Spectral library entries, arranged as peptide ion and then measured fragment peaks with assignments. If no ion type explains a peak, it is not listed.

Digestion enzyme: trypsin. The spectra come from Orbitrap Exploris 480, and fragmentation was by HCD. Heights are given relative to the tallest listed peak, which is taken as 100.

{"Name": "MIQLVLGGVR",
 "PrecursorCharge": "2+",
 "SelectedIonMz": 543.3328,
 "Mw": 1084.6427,
 "peaks": [[101.072,27.5,"immonium Q"],[104.054,20.7,"immonium M"],[175.120,9.9,"y1"],[217.138,100.0,"a2"],[242.152,11.5,"internal IQ"],[245.133,24.2,"b2"],[331.211,4.5,"y3"],[373.192,37.4,"b3"],[388.232,35.0,"y4"],[486.278,12.8,"b4"],[501.318,53.0,"y5"],[600.387,61.8,"y6"],[713.469,62.6,"y7"],[824.505,18.6,"y8-NH3"],[841.531,96.3,"y8"]]}
Conf.: 99%

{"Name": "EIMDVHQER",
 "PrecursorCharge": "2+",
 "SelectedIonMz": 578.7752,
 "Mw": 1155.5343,
 "peaks": [[102.056,3.0,"a1"],[104.053,22.6,"immonium M"],[110.072,10.0,"immonium H"],[175.120,14.0,"y1"],[215.140,92.7,"a2"],[219.081,1.5,"internal MD-CO"],[225.125,7.2,"b2-H2O"],[237.135,1.7,"internal VH"],[243.135,27.2,"b2"],[247.076,16.7,"internal MD"],[266.127,1.6,"internal HQ"],[285.145,18.6,"y4²⁺"],[304.163,9.4,"y2"],[334.679,16.5,"y5²⁺"],[346.145,2.1,"internal MDV"],[356.165,6.6,"b3-H2O"],[360.160,2.6,"internal IMD"],[392.193,12.3,"y6²⁺"],[414.212,2.0,"y3-H2O"],[415.195,2.6,"y3-NH3"],[432.222,28.3,"y3"],[448.708,2.5,"y7-H2O²⁺"],[449.202,3.2,"y7-NH3²⁺"],[457.713,42.9,"y7²⁺"],[471.193,12.7,"b4-H2O"],[483.201,2.0,"internal MDVH"],[489.202,7.9,"b4"],[514.256,11.1,"y8²⁺"],[552.254,4.7,"y4-NH3"],[569.282,78.5,"y4"],[569.772,51.9,"parent-H2O²⁺"],[588.271,1.9,"b5"],[651.328,2.2,"y5-NH3"],[668.351,43.9,"y5"],[697.336,1.6,"a6"],[707.326,3.4,"b6-H2O"],[725.328,2.0,"b6"],[766.351,4.9,"y6-NH3"],[783.378,62.8,"y6"],[896.410,1.7,"y7-H2O"],[897.398,5.4,"y7-NH3"],[914.420,100.0,"y7"],[964.420,1.4,"b8-H2O"],[1027.507,2.6,"y8"]]}
Conf.: 99%

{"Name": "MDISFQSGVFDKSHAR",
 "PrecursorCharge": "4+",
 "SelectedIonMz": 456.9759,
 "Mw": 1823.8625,
 "peaks": [[101.072,37.3,"immonium Q"],[104.053,43.4,"immonium M"],[120.081,100.0,"immonium F"],[175.120,14.4,"y1"],[201.125,55.2,"internal IS"],[207.114,28.1,"internal SF-CO"],[219.081,9.7,"a2"],[229.121,8.3,"internal DI"],[235.110,9.9,"internal SF"],[244.130,15.5,"internal DK"],[246.158,9.9,"y2"],[247.076,33.8,"b2"],[276.137,6.5,"internal FQ"],[291.164,5.4,"y5-NH3²⁺"],[299.677,9.6,"y5²⁺"],[357.189,15.3,"y6²⁺"],[360.161,13.7,"b3"],[383.219,18.6,"y3"],[429.182,22.1,"b4-H2O"],[430.725,79.6,"y7²⁺"],[447.192,23.6,"b4"],[470.250,42.5,"y4"],[480.256,16.9,"y8²⁺"],[508.769,39.9,"y9²⁺"],[543.280,6.3,"y10-H2O²⁺"],[552.286,75.7,"y10²⁺"],[576.255,7.6,"b5-H2O"],[594.266,5.5,"b5"],[598.346,43.6,"y5"],[607.312,10.6,"y11-H2O²⁺"],[607.803,47.5,"y11-NH3²⁺"],[616.317,9.1,"y11²⁺"],[689.854,6.9,"y12²⁺"],[713.371,37.4,"y6"],[724.362,8.6,"y13-H2O²⁺"],[724.854,13.9,"y13-NH3²⁺"],[733.371,19.5,"y13²⁺"],[860.441,43.4,"y7"],[1016.531,5.8,"y9"],[1103.569,7.4,"y10"]]}
Conf.: 99%

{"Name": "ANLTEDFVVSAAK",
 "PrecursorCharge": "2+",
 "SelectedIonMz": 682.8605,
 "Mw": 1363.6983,
 "peaks": [[120.082,16.0,"immonium F"],[129.103,24.4,"y1-H2O"],[147.114,14.7,"y1"],[158.093,7.8,"a2"],[169.062,17.1,"b2-NH3"],[186.088,100.0,"b2"],[187.144,8.0,"internal LT-CO"],[197.130,6.0,"internal LT-H2O"],[200.141,7.2,"y2-H2O"],[201.125,6.0,"y2-NH3"],[215.141,12.4,"internal LT"],[218.153,7.3,"y2"],[228.136,6.6,"internal NL"],[289.190,5.7,"y3"],[299.174,17.5,"b3"],[376.222,26.1,"y4"],[383.198,7.9,"b4-NH3"],[400.224,8.3,"b4"],[475.289,26.6,"y5"],[574.357,13.2,"y6"],[673.849,7.3,"parent-H2O²⁺"],[721.430,22.4,"y7"],[836.457,39.0,"y8"],[947.493,5.2,"y9-H2O"],[965.499,67.2,"y9"],[1066.547,73.4,"y10"],[1179.638,23.4,"y11"]]}
Conf.: 99%

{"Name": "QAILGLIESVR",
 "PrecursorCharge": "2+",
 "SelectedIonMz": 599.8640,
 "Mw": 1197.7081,
 "peaks": [[101.072,8.2,"a1"],[172.109,12.9,"a2"],[175.120,12.4,"y1"],[182.093,17.8,"b2-H2O"],[183.078,8.8,"b2-NH3"],[200.104,35.9,"b2"],[285.195,4.0,"a3"],[295.179,10.9,"b3-H2O"],[296.162,10.0,"b3-NH3"],[313.189,28.8,"b3"],[361.222,7.6,"y3"],[408.265,5.2,"b4-H2O"],[409.249,3.9,"b4-NH3"],[466.268,8.3,"b5-NH3"],[472.255,3.2,"y4-H2O"],[490.267,11.2,"y4"],[590.861,46.1,"parent-H2O²⁺"],[603.351,25.2,"y5"],[716.438,12.2,"y6"],[773.455,100.0,"y7"],[886.541,63.5,"y8"],[999.628,37.8,"y9"],[1070.661,7.5,"y10"]]}
Conf.: 99%